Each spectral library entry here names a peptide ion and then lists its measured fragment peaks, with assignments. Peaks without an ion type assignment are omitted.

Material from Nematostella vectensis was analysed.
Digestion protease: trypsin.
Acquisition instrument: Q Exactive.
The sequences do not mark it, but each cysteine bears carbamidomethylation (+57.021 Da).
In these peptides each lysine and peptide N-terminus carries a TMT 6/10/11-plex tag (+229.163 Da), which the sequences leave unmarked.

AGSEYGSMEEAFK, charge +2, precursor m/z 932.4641
'120.081' '6' = immonium F
'230.170' '100' = whole tag
'273.212' '14' = a1
'301.207' '24' = b1
'358.228' '11' = b2
'376.275' '50' = y1
'417.264' '5' = a3
'445.260' '13' = b3
'523.343' '24' = y2
'546.308' '10' = a4
'574.302' '31' = b4
'594.380' '26' = y3
'709.370' '8' = a5
'723.423' '15' = y4
'737.364' '15' = b5
'794.386' '11' = b6
'852.467' '10' = y5
'853.422' '5' = a7
'863.407' '4' = b7-H2O
'881.416' '15' = b7
'923.456' '27' = precursor-H2O++
'983.504' '9' = y6
'984.459' '4' = a8
'994.442' '4' = b8-H2O
'1012.459' '11' = b8
'1070.536' '8' = y7
'1113.506' '4' = a9
'1127.558' '18' = y8
'1141.501' '19' = b9
'1242.551' '4' = a10
'1270.544' '26' = b10
'1290.622' '20' = y9
'1341.580' '22' = b11
'1419.667' '4' = y10
'1460.651' '4' = a12
'1488.647' '14' = b12
'1563.716' '14' = y12
Confidence: confident, 99%

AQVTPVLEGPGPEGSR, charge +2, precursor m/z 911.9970
'101.071' '6' = immonium Q
'175.119' '29' = y1
'230.170' '100' = whole tag
'273.212' '27' = a1
'301.206' '49' = b1
'319.171' '31' = y3
'401.272' '12' = a2
'429.265' '68' = b2
'500.339' '22' = a3
'528.333' '42' = b3
'601.385' '7' = a4
'629.380' '49' = b4
'699.341' '6' = y7
'739.336' '9' = y8-NH3
'756.360' '42' = y8
'825.502' '15' = b6
'885.402' '6' = y9
'938.583' '9' = b7
'1067.628' '16' = b8
'1194.609' '34' = y12
'1295.656' '12' = y13
Confidence: confident, 99%

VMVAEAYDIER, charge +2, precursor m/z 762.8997
'102.055' '7' = immonium E
'112.087' '9' = immonium R-NH3
'136.075' '20' = immonium Y
'158.092' '12' = y1-NH3
'175.118' '90' = y1
'201.086' '6' = int(AE)
'201.122' '5' = int(DI-CO)
'215.138' '2' = int(IE-CO)
'229.118' '3' = int(DI)
'230.169' '100' = whole tag
'235.107' '2' = int(AY)
'243.132' '6' = int(IE)
'272.123' '3' = int(AEA)
'279.096' '7' = int(YD)
'287.134' '13' = y2-NH3
'301.242' '38' = a1
'329.237' '50' = b1
'350.133' '7' = int(AYD)
'400.217' '5' = y3-NH3
'417.244' '73' = y3
'432.282' '6' = a2
'460.277' '40' = b2
'479.176' '2' = int(EAYD)
'515.243' '3' = y4-NH3
'531.351' '8' = a3
'532.272' '6' = y4
'559.346' '31' = b3
'630.382' '21' = b4
'695.331' '5' = y5
'731.429' '4' = a5
'753.895' '5' = precursor-H2O++
'759.424' '42' = b5
'766.370' '20' = y6
'830.461' '32' = b6
'895.410' '8' = y7
'966.448' '20' = y8
'993.524' '7' = b7
'1065.517' '22' = y9
'1108.551' '54' = b8
'1196.557' '53' = y10
'1221.634' '5' = b9
'1350.670' '8' = b10
Confidence: confident, 99%

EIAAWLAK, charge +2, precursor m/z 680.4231
'102.055' '14' = immonium E
'230.169' '100' = whole tag
'359.212' '36' = b1
'376.274' '51' = y1
'447.312' '25' = y2
'472.293' '22' = b2
'543.333' '23' = b3
'560.396' '18' = y3
'614.367' '19' = b4
'746.473' '18' = y4
'888.546' '16' = y6
Confidence: confident, 99%

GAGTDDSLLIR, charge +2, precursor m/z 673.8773
'112.087' '7' = immonium R-NH3
'158.092' '12' = y1-NH3
'175.118' '100' = y1
'199.180' '9' = int(LL-CO)
'201.123' '5' = int(SL)
'227.174' '5' = int(LL)
'230.169' '54' = whole tag
'259.196' '4' = a1
'271.175' '17' = y2-NH3
'287.190' '15' = b1
'314.206' '5' = int(SLL)
'330.232' '10' = a2
'358.227' '12' = b2
'384.259' '7' = y3-NH3
'401.286' '4' = y3
'415.247' '7' = b3
'516.298' '6' = b4
'583.390' '3' = y5-H2O
'601.401' '79' = y5
'631.322' '32' = b5
'716.427' '37' = y6
'746.348' '57' = b6
'815.368' '15' = b7-H2O
'831.458' '3' = y7
'833.381' '43' = b7
'918.469' '16' = a8
'928.458' '6' = b8-H2O
'946.464' '47' = b8
'989.521' '9' = y9
'1031.555' '5' = a9
'1059.548' '31' = b9
Confidence: confident, 99%